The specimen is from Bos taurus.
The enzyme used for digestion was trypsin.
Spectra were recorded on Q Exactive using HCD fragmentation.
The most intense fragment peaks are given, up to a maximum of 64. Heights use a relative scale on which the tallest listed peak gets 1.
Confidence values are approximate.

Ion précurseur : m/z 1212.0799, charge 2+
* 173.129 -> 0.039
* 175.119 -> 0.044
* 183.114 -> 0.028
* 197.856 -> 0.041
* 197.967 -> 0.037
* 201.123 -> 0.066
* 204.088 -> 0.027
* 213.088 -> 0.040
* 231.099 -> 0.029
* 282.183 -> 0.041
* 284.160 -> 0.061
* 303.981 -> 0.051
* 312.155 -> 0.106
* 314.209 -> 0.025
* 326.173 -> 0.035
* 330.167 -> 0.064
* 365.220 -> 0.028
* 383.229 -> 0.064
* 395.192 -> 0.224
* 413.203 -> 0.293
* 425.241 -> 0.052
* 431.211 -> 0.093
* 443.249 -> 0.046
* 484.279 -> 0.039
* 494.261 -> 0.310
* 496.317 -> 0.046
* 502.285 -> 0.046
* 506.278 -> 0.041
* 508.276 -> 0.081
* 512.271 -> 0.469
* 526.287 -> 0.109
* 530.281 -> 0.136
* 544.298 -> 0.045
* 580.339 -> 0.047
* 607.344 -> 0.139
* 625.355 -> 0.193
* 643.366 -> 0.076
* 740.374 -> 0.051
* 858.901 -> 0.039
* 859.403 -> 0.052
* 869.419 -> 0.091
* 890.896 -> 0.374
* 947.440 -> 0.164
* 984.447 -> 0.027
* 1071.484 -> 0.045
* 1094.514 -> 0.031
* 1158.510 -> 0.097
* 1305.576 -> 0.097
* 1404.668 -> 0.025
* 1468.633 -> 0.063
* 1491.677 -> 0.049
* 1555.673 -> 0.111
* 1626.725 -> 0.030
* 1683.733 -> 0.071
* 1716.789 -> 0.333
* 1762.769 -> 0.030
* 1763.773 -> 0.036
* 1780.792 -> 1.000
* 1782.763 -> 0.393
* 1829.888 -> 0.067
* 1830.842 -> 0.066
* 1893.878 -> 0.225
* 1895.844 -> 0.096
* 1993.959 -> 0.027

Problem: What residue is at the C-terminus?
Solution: Arginine, written R.

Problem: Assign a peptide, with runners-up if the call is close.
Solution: ETVTVLPGASYFSSDESFAM(+15.99)IR
Reliability: firm, 99%

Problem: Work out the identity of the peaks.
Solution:
- y16, 1780.792
- b5-H2O, 512.271
- y16²⁺, 890.896
- y16-CH4SO, 1716.789
- b4-H2O, 413.203
- y17, 1893.878
- b6-H2O, 625.355
- y17²⁺, 947.440
- b5, 530.281
- y13, 1555.673
- b3-H2O, 312.155
- y11, 1305.576
- y10, 1158.510
- b4, 431.211
- y7, 869.419
- b6, 643.366
- y15, 1683.733
- int TV, 201.123
- b3, 330.167
- y12, 1468.633
- y16-CH4SO²⁺ M+1, 859.403
- y6, 740.374
- y13-CH4SO, 1491.677
- a5, 502.285
- y9, 1071.484
- y1, 175.119
- y4, 506.278
- b2-H2O, 213.088
- y16-CH4SO²⁺, 858.901
- int TV-CO, 173.129
- y16-NH3, 1763.773
- y10-CH4SO, 1094.514
- y16-H2O, 1762.769
- y14, 1626.725
- b2, 231.099
- int TV-H2O, 183.114
- y8, 984.447
- int TVL, 314.209

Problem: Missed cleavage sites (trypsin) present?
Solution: No site was missed.